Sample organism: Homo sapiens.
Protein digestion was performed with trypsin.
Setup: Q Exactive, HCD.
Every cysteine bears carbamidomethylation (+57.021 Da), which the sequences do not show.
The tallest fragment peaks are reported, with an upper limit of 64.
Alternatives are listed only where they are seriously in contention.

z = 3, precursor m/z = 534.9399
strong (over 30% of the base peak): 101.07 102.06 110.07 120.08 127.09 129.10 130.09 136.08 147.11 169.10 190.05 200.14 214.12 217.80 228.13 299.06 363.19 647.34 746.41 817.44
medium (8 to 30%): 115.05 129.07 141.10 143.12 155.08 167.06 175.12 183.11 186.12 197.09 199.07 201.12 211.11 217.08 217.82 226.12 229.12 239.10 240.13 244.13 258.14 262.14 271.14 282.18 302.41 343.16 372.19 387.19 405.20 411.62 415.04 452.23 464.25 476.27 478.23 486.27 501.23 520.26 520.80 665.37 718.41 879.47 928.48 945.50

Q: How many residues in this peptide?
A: It has 13 residues.

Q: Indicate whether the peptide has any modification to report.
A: Yes, the peptide has a diglycine remnant of ubiquitin on K10.

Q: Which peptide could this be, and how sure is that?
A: VNLDSEQAVK[+114.0429]EEK
Posterior probability: 99%

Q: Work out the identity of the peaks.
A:
- y1-H2O, 129.10
- y1, 147.11
- b2, 214.12
- y4, 647.34
- y1-NH3, 130.09
- y6, 817.44
- y5, 746.41
- imm E, 102.06
- imm Q, 101.07
- b2-NH3, 197.09
- y2-H2O, 258.14
- a2, 186.12
- y3-H2O, 387.19
- y3, 405.20
- int K[+114.0429]EE, 501.23
- y7, 945.50
- y7-H2O++, 464.25
- int NLD, 343.16
- y7-NH3, 928.48

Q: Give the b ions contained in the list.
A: b2.

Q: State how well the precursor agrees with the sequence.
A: m/z calculated: 534.9372. Resulting error: +5.1 ppm.

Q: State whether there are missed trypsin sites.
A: No site was missed.

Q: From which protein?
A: DNA polymerase delta subunit 3 (POLD3, Q15054), residues 249 to 261.